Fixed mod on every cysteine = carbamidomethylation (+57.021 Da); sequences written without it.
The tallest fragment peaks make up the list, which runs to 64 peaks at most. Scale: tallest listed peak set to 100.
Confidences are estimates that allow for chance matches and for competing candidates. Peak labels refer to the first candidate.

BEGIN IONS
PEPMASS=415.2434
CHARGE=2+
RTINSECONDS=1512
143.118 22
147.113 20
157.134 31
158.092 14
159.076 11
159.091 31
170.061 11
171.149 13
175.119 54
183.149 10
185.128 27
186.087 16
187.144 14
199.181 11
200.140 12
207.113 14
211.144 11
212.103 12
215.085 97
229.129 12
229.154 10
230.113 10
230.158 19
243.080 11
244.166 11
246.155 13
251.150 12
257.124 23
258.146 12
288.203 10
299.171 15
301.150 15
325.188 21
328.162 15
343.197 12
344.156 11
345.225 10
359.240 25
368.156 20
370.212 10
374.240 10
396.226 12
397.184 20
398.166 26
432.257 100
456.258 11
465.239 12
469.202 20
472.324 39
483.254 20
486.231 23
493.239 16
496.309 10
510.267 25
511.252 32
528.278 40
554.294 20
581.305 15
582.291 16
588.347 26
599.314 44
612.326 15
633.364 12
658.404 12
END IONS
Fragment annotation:
175.119,y1 +R
288.203,y2 +I
359.240,y3 +A
472.324,y4 +I
658.404,y5 +W
158.092,y1-NH3
159.091,immonium W
Candidate: NGWIAIR, probability 0.90
Modified residues: none
Molecular formula: C38H60N12O9
Error: +14.0 ppm
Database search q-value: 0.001
Order not fixed by the main ion series: N1-G2

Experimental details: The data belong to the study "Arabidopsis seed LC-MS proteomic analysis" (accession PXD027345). The sample was sourced from Arabidopsis thaliana. Sample details: strain: Columbia-0; material: germinating seeds; genotype: wild type; extract: total protein, chloroform/methanol precipitation, tryptic digest. The proteins were cleaved with trypsin. Instrument = Q Exactive HF; fragmentation = HCD.